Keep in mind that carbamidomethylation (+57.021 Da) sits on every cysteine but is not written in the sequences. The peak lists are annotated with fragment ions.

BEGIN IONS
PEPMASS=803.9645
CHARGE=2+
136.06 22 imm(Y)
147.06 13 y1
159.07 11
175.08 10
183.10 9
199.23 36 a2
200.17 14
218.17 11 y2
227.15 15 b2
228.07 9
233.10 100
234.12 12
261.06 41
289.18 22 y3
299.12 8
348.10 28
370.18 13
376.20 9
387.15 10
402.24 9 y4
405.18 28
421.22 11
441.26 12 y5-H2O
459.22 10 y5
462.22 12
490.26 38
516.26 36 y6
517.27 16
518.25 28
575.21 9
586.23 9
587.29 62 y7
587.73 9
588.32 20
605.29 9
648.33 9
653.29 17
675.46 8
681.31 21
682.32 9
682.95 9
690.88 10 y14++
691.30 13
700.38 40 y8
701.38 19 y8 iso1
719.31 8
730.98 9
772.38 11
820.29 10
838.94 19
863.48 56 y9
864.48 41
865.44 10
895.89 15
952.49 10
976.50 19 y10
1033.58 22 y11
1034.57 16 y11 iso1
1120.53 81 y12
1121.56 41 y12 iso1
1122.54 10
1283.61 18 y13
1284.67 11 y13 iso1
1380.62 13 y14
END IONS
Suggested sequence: LLPYSGLYIAGGIAAK [confident, 99%]
Modifications: none
Monoisotopic mass: 1605.9130 Da
Precursor error: +0.9 ppm
Intensity explained: 46%
Backbone bonds with an ion: 14 of 15
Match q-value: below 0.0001
Source protein: Glucokinase (glk, Q117X6)
Taxon: Trichodesmium erythraeum
Measured neutral mass: 1605.914 Da
Stretches of unproven order: none

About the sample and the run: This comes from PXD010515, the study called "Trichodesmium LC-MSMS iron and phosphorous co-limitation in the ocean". Taxon: Trichodesmium erythraeum IMS101. Sample conditions: strain: IMS101. enzyme=trypsin. MS instrument: Orbitrap Fusion. Fragment m/z values are accurate only to about 0.5.